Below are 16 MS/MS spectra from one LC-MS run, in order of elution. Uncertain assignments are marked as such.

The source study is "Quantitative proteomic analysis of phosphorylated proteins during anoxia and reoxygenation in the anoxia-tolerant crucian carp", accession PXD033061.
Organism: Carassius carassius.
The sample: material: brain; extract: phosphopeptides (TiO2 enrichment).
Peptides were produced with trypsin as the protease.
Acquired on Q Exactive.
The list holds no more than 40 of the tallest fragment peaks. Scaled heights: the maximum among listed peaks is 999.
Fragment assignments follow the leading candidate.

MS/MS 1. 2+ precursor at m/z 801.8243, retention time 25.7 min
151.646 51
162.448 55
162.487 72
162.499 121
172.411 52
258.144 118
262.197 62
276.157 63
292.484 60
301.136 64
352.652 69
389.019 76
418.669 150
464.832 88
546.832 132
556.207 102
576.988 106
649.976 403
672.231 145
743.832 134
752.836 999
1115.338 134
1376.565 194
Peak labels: 276.157 -> y_2 +EK, 1115.338 -> b_9, 258.144 -> y_2-H2O, 1376.565 -> y_12-H3PO4, 752.836 -> p-H3PO4(2+)
First choice: KSDS[Phospho]EEEDDVIEK
Conf.: 50%
Could also be: KS[Phospho]DSEEEDDVIEK (40%)
Source protein: LOW QUALITY PROTEIN: microtubule-associated protein 1A-like (LOC113106275, A0A6P6PRR7)
Location: 861-873
Observed mass: 1601.634 Da

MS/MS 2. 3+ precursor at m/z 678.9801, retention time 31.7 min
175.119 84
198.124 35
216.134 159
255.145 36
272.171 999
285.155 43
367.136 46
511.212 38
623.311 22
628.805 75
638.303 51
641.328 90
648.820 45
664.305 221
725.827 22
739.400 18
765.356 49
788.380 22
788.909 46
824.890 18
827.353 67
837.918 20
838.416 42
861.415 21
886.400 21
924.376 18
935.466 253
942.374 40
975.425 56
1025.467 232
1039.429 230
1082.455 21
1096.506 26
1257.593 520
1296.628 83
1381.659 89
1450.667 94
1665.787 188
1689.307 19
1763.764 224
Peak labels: 175.119 -> y_1 +R, 272.171 -> y_2 +P, 638.303 -> y_5 +HND, 838.416 -> y_7 +SL, 935.466 -> y_8 +P, 1296.628 -> y_11 +PYT, 648.820 -> y_11(2+), 216.134 -> b_2 +SK, 1763.764 -> b_16, 255.145 -> y_2-NH3, 861.415 -> y_16-H3PO4(2+), 198.124 -> b_2-H2O, 285.155 -> b_3-H3PO4, 641.328 -> b_7-H3PO4, 1082.455 -> b_10-H2O, 1665.787 -> b_16-H3PO4, 367.136 -> internal-HND, 664.305 -> internal-PSLHND
First choice: SKS[Phospho]PTSAPYTPSLHNDPR
Conf.: 80%
Could also be: SKSPTS[Phospho]APYTPSLHNDPR (5%)
Observed mass: 2033.918 Da

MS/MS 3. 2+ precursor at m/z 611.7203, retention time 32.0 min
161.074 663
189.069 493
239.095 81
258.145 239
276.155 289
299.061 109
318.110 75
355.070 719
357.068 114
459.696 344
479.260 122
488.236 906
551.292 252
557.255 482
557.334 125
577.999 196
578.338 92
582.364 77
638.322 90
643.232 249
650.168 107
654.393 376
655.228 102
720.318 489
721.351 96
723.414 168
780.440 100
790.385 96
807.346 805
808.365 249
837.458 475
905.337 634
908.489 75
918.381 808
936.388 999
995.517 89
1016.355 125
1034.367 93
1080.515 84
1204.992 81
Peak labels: 276.155 -> y_2 +EK, 488.236 -> y_4 +PD, 655.228 -> y_5 +S[Phospho], 905.337 -> y_7 +SY, 1034.367 -> y_8 +E, 189.069 -> b_2 +GM, 318.110 -> b_3 +E, 258.145 -> y_2-H2O, 557.255 -> y_5-H3PO4, 720.318 -> y_6-H3PO4, 807.346 -> y_7-H3PO4, 936.388 -> y_8-H3PO4, 1016.355 -> y_8-H2O, 161.074 -> a_2
First choice: GMESYS[Phospho]PDEK
Conf.: 99%
Could also be: nothing close
PTMs: phosphorylation on S6
Monoisotopic mass: 1221.4261 Da
Mass error: -0.0 ppm
Cleavages seen: 5 of 9
Observed mass: 1221.426 Da

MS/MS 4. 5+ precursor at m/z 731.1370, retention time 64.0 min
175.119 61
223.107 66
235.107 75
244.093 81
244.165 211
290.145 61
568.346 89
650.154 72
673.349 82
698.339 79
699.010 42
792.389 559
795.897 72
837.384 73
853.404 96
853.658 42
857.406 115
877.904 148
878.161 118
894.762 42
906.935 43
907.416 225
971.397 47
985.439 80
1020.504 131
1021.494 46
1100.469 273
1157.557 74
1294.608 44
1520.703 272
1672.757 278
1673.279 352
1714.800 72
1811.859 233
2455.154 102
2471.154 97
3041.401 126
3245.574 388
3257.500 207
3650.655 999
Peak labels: 175.119 -> y_1 +R, 290.145 -> y_2 +D, 792.389 -> y_6, 907.416 -> y_7 +D, 1020.504 -> y_8 +I, 1157.557 -> y_9 +H, 1294.608 -> y_10 +H, 1520.703 -> y_12 +PE, 3257.500 -> y_27, 1672.757 -> y_28(2+) +S, 971.397 -> b_9, 853.404 -> b_16-H2O(2+)
First choice: GSYSSQHSHLGSELRPLQS[Phospho]PEHHIDPIYEDR
Conf.: 50%
Could also be: GSYSSQHSHLGS[Phospho]ELRPLQSPEHHIDPIYEDR (30%)
Observed mass: 3650.649 Da

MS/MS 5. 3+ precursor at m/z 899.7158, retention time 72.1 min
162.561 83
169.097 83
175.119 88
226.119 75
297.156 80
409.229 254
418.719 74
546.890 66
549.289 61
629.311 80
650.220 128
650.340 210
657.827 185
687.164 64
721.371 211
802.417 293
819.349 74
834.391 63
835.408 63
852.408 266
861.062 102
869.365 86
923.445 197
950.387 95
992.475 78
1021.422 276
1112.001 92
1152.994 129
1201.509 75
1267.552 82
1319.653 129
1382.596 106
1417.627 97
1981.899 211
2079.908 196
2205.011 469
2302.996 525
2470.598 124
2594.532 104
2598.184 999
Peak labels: 175.119 -> y_1 +R, 409.229 -> y_3 +PH, 819.349 -> y_7, 950.387 -> y_8 +M, 1021.422 -> y_9 +A, 1417.627 -> y_13, 2079.908 -> y_18, 169.097 -> b_2 +AP, 297.156 -> b_3 +Q, 549.289 -> y_5-H3PO4, 650.340 -> y_6-H3PO4, 721.371 -> y_7-H3PO4, 852.408 -> y_8-H3PO4, 923.445 -> y_9-H3PO4, 1319.653 -> y_13-H3PO4, 2302.996 -> y_21-H3PO4, 226.119 -> internal-PQ
First choice: APQPGS[Phospho]PNYC[Carbamidomethyl]KPDALAMATAS[Phospho]PHR
Conf.: 75%
Could also be: APQPGSPNY[Phospho]C[Carbamidomethyl]KPDALAMATAS[Phospho]PHR (10%)
Source protein: Potassium voltage-gated channel subfamily C member 1-like isoform X1 (LOC113047187, A0A6P6JWM3)
Location: 522-545
Observed mass: 2696.126 Da

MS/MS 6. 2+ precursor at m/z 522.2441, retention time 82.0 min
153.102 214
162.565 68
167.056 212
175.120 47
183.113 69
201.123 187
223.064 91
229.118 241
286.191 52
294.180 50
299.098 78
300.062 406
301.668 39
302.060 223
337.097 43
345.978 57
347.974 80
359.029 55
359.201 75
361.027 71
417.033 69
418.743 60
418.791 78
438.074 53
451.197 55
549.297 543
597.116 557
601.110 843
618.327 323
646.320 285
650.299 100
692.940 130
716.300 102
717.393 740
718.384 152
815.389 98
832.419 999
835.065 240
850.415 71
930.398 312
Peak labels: 294.180 -> y_2 +FK, 549.297 -> y_5 +PSA, 716.300 -> y_6 +S[Phospho], 930.398 -> y_8 +DV, 229.118 -> b_2 +ID, 618.327 -> y_6-H3PO4, 717.393 -> y_7-H3PO4, 359.201 -> y_7-H3PO4(2+), 832.419 -> y_8-H3PO4, 201.123 -> a_2
First choice: IDVS[Phospho]PSAFK
Conf.: 99%
Could also be: nothing close
PTMs: phosphorylation on S4
Monoisotopic mass: 1042.4736 Da
Mass error: +0.0 ppm
Cleavages seen: 5 of 8
Observed mass: 1042.474 Da

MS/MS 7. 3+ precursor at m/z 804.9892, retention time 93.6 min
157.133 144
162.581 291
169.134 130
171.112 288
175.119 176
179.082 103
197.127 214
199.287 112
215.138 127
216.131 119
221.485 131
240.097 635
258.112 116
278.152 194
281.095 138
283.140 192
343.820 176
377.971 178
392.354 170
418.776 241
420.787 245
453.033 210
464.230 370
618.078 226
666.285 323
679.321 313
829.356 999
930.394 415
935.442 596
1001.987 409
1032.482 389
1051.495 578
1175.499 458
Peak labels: 278.152 -> y_2 +MK, 464.230 -> y_3 +W, 666.285 -> y_5 +SD, 829.356 -> y_6 +Y, 930.394 -> y_7 +T, 1175.499 -> y_10 +GST, 171.112 -> b_2 +VA
First choice: VAEQEEEQS[Phospho]QGSTTYSDWMK
Conf.: 90%
Could also be: nothing close
PTMs: phosphorylation on S9
Monoisotopic mass: 2411.9465 Da
Mass error: -0.3 ppm
Cleavages seen: 7 of 19
Observed mass: 2411.946 Da

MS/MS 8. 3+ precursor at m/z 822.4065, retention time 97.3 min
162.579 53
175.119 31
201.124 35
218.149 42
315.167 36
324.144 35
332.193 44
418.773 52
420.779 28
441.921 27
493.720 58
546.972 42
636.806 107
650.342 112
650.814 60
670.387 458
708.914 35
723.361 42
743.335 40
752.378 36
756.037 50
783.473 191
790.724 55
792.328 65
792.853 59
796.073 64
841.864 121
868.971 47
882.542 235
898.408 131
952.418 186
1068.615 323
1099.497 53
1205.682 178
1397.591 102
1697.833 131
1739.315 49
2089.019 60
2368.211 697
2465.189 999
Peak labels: 218.149 -> y_2 +AK, 332.193 -> y_3 +N, 670.387 -> y_7, 783.473 -> y_8 +L, 882.542 -> y_9 +V, 1068.615 -> y_10 +W, 1205.682 -> y_11 +H, 201.124 -> b_2 +LS, 1397.591 -> b_13, 792.328 -> b_14(2+) +W, 841.864 -> b_15(2+) +V, 898.408 -> b_16(2+) +L, 315.167 -> y_3-NH3, 952.418 -> b_10-H3PO4, 743.335 -> b_14-H3PO4(2+), 1697.833 -> b_16-H3PO4, 2465.189 -> p, 324.144 -> internal-HW
First choice: LSSESQHGGS[Phospho]PIHWVLPAGINAK
Conf.: 65%
Could also be: LSS[Phospho]ESQHGGSPIHWVLPAGINAK (10%); LSSES[Phospho]QHGGSPIHWVLPAGINAK (10%)
Source protein: YTH domain-containing family protein (ythdc1, A0A6P6P3X8)
Location: 357-379
Observed mass: 2464.198 Da

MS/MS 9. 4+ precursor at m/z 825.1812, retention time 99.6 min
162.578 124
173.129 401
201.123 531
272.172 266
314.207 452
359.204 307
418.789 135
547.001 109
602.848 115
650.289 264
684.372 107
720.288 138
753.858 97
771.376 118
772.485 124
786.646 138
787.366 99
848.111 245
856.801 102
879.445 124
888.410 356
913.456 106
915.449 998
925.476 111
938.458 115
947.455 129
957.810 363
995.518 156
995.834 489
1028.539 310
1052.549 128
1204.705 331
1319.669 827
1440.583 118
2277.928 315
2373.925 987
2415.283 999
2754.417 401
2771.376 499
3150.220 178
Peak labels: 272.172 -> y_2 +PR, 359.204 -> y_3 +S, 684.372 -> y_6 +PLD, 915.449 -> y_9 +GSS, 1028.539 -> y_10 +I, 1319.669 -> y_13 +PGH, 1052.549 -> y_20(2+), 2415.283 -> y_23 +PTL, 957.810 -> y_27(3+), 201.123 -> b_2 +SL, 314.207 -> b_3 +I, 173.129 -> a_2
First choice: SLILTSTS[Phospho]PTLPRPHSPLPGHIGSSPLDSPR
Conf.: 60%
Could also be: SLILTS[Phospho]TSPTLPRPHSPLPGHIGSSPLDSPR (15%); SLILT[Phospho]STSPTLPRPHSPLPGHIGSSPLDSPR (5%)
Observed mass: 3296.696 Da

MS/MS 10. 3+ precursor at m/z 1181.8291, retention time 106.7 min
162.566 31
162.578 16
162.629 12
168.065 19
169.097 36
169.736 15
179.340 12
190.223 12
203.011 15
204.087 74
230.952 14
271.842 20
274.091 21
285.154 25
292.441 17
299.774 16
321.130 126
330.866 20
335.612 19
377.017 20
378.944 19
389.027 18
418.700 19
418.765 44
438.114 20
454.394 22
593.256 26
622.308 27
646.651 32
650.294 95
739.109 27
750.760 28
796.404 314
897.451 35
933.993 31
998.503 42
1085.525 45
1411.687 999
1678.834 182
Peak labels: 796.404 -> y_8, 897.451 -> y_9 +T, 998.503 -> y_10 +T, 1085.525 -> y_11 +S, 622.308 -> y_13(2+) +SA, 1411.687 -> y_15 +PA, 1678.834 -> y_18 +PAV, 285.154 -> b_3 +NVA, 169.097 -> internal-PA
First choice: NVAWS[Phospho]SSGQSS[Phospho]C[Carbamidomethyl]PDLEPAVPASASTTPGGSSVHR
Conf.: 5%
Could also be: NVAWS[Phospho]SSGQS[Phospho]SC[Carbamidomethyl]PDLEPAVPASASTTPGGSSVHR (5%); NVAWS[Phospho]S[Phospho]SGQSSC[Carbamidomethyl]PDLEPAVPASASTTPGGSSVHR (5%); NVAWSS[Phospho]SGQSS[Phospho]C[Carbamidomethyl]PDLEPAVPASASTTPGGSSVHR (5%)
Observed mass: 3542.465 Da

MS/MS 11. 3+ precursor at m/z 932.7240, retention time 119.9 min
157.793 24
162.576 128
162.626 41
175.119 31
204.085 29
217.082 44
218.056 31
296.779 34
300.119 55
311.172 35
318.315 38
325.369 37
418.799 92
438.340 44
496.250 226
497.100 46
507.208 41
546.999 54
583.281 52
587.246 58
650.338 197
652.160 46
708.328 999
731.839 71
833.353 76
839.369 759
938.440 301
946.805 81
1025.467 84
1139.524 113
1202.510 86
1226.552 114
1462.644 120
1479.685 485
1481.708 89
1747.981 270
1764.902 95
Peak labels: 175.119 -> y_1 +R, 496.250 -> y_4 +FSS, 708.328 -> y_6 +PD, 839.369 -> y_7 +M, 938.440 -> y_8 +V, 1025.467 -> y_9 +S, 1139.524 -> y_10 +N, 1226.552 -> y_11 +S, 1479.685 -> y_14 +PGV, 217.082 -> b_2 +SE, 833.353 -> b_8, 1462.644 -> y_14-NH3, 731.839 -> y_14-NH3(2+), 300.119 -> b_3-H2O
First choice: SETESALDSS[Phospho]ETPGVSNSVMPDFSSR
Conf.: 30%
Could also be: SETESALDSSET[Phospho]PGVSNSVMPDFSSR (25%); SETESALDS[Phospho]SETPGVSNSVMPDFSSR (25%)
Source protein: Neuropeptide B-like (LOC113079762, A0A6P6NFH0)
Location: 57-82
Observed mass: 2795.150 Da

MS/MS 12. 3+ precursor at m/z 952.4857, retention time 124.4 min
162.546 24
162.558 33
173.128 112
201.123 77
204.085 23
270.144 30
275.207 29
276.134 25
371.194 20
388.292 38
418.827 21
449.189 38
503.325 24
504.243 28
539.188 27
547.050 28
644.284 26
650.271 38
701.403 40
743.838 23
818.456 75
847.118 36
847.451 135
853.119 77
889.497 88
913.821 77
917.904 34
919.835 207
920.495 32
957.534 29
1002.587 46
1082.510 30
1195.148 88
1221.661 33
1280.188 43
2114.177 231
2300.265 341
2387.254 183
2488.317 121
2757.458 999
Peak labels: 275.207 -> y_2 +KK, 388.292 -> y_3 +I, 503.325 -> y_4 +D, 818.456 -> y_7 +TVD, 889.497 -> y_8 +A, 1002.587 -> y_9 +L, 701.403 -> y_13(2+), 957.534 -> y_17(2+), 2114.177 -> y_19 +SL, 2300.265 -> y_21 +GE, 2387.254 -> y_22 +S, 2488.317 -> y_23 +T, 201.123 -> b_2 +SL, 270.144 -> b_3-H3PO4, 371.194 -> b_4-H3PO4, 644.284 -> b_7-H3PO4, 173.128 -> a_2, 919.835 -> p-H3PO4(3+)
First choice: SLS[Phospho]TSGESLYHVLGVDKLATVDDIKK
Conf.: 45%
Could also be: SLSTS[Phospho]GESLYHVLGVDKLATVDDIKK (25%); SLST[Phospho]SGESLYHVLGVDKLATVDDIKK (15%); SLSTSGES[Phospho]LYHVLGVDKLATVDDIKK (10%)
Observed mass: 2854.435 Da

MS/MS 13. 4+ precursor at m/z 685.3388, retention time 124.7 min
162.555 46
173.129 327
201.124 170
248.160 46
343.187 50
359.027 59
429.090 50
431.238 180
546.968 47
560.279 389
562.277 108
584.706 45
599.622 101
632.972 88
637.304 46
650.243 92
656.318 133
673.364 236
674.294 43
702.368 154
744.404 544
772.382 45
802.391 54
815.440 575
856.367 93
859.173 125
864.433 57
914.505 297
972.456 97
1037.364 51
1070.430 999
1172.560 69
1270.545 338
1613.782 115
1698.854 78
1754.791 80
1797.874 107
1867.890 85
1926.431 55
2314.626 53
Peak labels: 431.238 -> y_4, 560.279 -> y_5 +E, 673.364 -> y_6 +L, 744.404 -> y_7 +A, 815.440 -> y_8 +A, 914.505 -> y_9 +V, 343.187 -> b_2 +RW, 856.367 -> b_14(2+), 674.294 -> b_5-H3PO4, 802.391 -> b_6-H3PO4, 1613.782 -> b_14-H3PO4
First choice: RWS[Phospho]FDKPGEEEKAAIVAALEQAGR
Conf.: 90%
Could also be: nothing close
PTMs: phosphorylation on S3
Monoisotopic mass: 2737.3225 Da
Mass error: +1.3 ppm
Cleavages seen: 8 of 23
Observed mass: 2737.326 Da

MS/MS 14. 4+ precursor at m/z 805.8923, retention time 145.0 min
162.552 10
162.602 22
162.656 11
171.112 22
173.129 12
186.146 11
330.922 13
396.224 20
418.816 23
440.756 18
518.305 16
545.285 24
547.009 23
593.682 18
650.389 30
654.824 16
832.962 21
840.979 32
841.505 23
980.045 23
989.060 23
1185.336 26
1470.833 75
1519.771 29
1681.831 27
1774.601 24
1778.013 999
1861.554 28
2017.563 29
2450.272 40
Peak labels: 518.305 -> y_8(2+), 1470.833 -> y_13, 840.979 -> y_15(2+) +PL, 1778.013 -> y_16 +P, 171.112 -> b_2 +VA, 980.045 -> y_18-NH3(2+), 396.224 -> b_5-H3PO4
First choice: VAAAT[Phospho]PEC[Carbamidomethyl]S[Phospho]PTPTPPLGPAPLHVNLHLFR
Conf.: 20%
Could also be: VAAATPEC[Carbamidomethyl]S[Phospho]PT[Phospho]PTPPLGPAPLHVNLHLFR (15%); VAAAT[Phospho]PEC[Carbamidomethyl]SPT[Phospho]PTPPLGPAPLHVNLHLFR (10%); VAAATPEC[Carbamidomethyl]S[Phospho]PTPT[Phospho]PPLGPAPLHVNLHLFR (10%)
Observed mass: 3219.540 Da

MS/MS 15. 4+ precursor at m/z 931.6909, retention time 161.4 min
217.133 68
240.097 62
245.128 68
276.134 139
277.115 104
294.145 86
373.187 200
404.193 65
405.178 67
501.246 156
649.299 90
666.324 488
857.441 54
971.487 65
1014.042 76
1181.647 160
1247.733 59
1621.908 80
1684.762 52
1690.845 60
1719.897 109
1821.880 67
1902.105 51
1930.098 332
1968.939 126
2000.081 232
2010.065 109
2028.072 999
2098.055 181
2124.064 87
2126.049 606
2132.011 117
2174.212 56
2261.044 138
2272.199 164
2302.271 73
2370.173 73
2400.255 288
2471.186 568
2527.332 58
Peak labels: 1181.647 -> y_10, 1690.845 -> y_14, 1821.880 -> y_15 +M, 1968.939 -> y_16 +F, 2132.011 -> y_17 +Y, 2261.044 -> y_18 +E, 2471.186 -> y_20 +PL, 857.441 -> b_8-H3PO4, 971.487 -> b_9-H3PO4
First choice: TELS[Phospho]PSFINPSPLEYFMNEEHPLEEEKPLAR
Conf.: 55%
Could also be: T[Phospho]ELSPSFINPSPLEYFMNEEHPLEEEKPLAR (20%); TELSPS[Phospho]FINPSPLEYFMNEEHPLEEEKPLAR (5%); TELSPSFINPS[Phospho]PLEYFMNEEHPLEEEKPLAR (5%)
Source protein: Microtubule-associated protein 1B (LOC113076140, A0A6P6N644)
Location: 1661-1691
Observed mass: 3722.734 Da

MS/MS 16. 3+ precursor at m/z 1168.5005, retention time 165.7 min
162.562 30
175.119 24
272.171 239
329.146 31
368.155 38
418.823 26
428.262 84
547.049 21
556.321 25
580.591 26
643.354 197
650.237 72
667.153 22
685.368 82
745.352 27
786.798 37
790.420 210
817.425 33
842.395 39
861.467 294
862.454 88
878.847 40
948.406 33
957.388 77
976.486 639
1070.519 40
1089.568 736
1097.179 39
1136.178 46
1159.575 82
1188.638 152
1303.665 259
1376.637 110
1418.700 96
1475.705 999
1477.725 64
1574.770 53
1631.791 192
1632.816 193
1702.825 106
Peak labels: 175.119 -> y_1 +R, 272.171 -> y_2 +P, 428.262 -> y_4 +GV, 556.321 -> y_5 +Q, 643.354 -> y_6 +S, 790.420 -> y_7 +F, 861.467 -> y_8 +A, 976.486 -> y_9 +D, 1089.568 -> y_10 +L, 1188.638 -> y_11 +V, 1303.665 -> y_12 +D, 1418.700 -> y_13 +D, 1475.705 -> y_14 +G, 1574.770 -> y_15 +V, 1631.791 -> y_16 +G, 1702.825 -> y_17 +A, 1376.637 -> y_26(2+), 329.146 -> b_4-H3PO4
First choice: STS[Phospho]AGST[Phospho]PTHTPQDC[Carbamidomethyl]LAGVGDDVLDAFSQGVPR
Conf.: 10%
Could also be: S[Phospho]TSAGST[Phospho]PTHTPQDC[Carbamidomethyl]LAGVGDDVLDAFSQGVPR (10%); STSAGST[Phospho]PTHT[Phospho]PQDC[Carbamidomethyl]LAGVGDDVLDAFSQGVPR (10%); ST[Phospho]SAGST[Phospho]PTHTPQDC[Carbamidomethyl]LAGVGDDVLDAFSQGVPR (10%)
Observed mass: 3502.480 Da